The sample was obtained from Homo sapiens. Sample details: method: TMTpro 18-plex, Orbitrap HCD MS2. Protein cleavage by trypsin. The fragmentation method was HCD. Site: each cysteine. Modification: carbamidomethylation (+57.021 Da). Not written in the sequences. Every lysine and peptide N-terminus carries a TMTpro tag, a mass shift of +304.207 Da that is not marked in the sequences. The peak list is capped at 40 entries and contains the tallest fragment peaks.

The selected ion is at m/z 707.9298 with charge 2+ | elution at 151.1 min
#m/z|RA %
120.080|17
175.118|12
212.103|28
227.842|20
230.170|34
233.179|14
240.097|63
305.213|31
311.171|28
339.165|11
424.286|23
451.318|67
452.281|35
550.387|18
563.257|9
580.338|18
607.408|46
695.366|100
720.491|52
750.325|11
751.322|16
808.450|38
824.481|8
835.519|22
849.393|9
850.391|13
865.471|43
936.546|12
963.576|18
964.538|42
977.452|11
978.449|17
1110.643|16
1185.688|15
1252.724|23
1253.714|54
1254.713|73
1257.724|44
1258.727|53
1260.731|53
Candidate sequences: {"FQDLGVK": "99%"}
PTMs: only the fixed ones
Molecular formula: C53[13C]14H109N11[15N]4O17
Precursor mass error: -1.9 ppm
Explained intensity: 48%
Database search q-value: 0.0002
Observed mass: 1413.845 Da
Order not fixed by the main ion series: none
What each peak is:
b3: 695.37
y1: 451.32
y4: 720.49
y3: 607.41
b5: 865.47
b6: 964.54
b4: 808.45
b1: 452.28
intact tag: 305.21
a1: 424.29
y5: 835.52
y6: 963.58
b2: 580.34
y2: 550.39
imm F: 120.08
a6: 936.55